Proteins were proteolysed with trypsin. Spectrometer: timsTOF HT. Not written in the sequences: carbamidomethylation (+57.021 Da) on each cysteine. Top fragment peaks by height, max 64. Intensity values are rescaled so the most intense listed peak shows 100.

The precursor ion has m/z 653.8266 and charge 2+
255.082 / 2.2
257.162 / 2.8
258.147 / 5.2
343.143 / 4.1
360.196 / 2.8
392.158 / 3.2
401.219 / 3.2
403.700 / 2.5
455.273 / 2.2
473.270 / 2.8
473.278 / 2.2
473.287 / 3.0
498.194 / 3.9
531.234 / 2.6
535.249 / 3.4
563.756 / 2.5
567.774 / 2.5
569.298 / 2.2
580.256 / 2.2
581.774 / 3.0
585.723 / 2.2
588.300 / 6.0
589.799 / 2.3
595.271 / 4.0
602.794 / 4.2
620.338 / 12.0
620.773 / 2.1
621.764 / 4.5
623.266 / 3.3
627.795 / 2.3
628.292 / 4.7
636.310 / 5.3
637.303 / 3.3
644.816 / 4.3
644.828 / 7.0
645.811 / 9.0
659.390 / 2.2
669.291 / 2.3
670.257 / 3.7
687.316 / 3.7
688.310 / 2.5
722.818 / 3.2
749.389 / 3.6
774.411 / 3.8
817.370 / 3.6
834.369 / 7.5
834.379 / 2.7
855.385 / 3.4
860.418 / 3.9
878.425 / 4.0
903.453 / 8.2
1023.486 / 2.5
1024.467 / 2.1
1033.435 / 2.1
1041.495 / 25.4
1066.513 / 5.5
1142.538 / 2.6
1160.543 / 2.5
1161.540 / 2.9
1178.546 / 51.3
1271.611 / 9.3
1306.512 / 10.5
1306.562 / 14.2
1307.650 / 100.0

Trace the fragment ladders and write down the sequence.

Converting the precursor at m/z 653.8266 (2+) to neutral mass gives 1305.639 Da.

Beginning at water plus a proton (19.018), read the y ions from the C-terminus:
y ion 473.270: +454.252 = a gap, not read here
y ion 620.338: +147.068 = F
y ion 749.389: +129.051 = E
y ion 878.425: +129.036 = E
y ion 1041.495: +163.070 = Y
y ion 1178.546: +137.051 = H
Remainder from the last y ion to MH+: 128.10 = K

b series, reading in from the N-terminus, initial value a proton (1.007):
b ion 687.316: +686.309 = a gap, not read here
b ion 834.379: +147.063 = F
b ion 1160.543: +326.164 = a gap, not read here
What is left from the last b ion to MH+ less water: 128.09 = K

These steps get as far as KHYEEF<326.164>K, leaving the gaps open.

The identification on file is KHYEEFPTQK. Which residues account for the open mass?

326.164 Da is PTQ, whose residues add up to 326.159.
Calculated mass 1305.635 Da; observed 1305.639 Da.

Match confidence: confident
Fragment ions: 473.270 y4; 620.338 y5; 749.389 y6; 878.425 y7; 1041.495 y8; 1178.546 y9; 687.316 b5; 834.379 b6; 1160.543 b9; 257.162 y2-H2O; 258.147 y2-NH3; 860.418 y7-H2O; 1023.486 y8-H2O; 1024.467 y8-NH3; 1161.540 y9-NH3; 669.291 b5-H2O; 1142.538 b9-H2O; 644.816 precursor-H2O++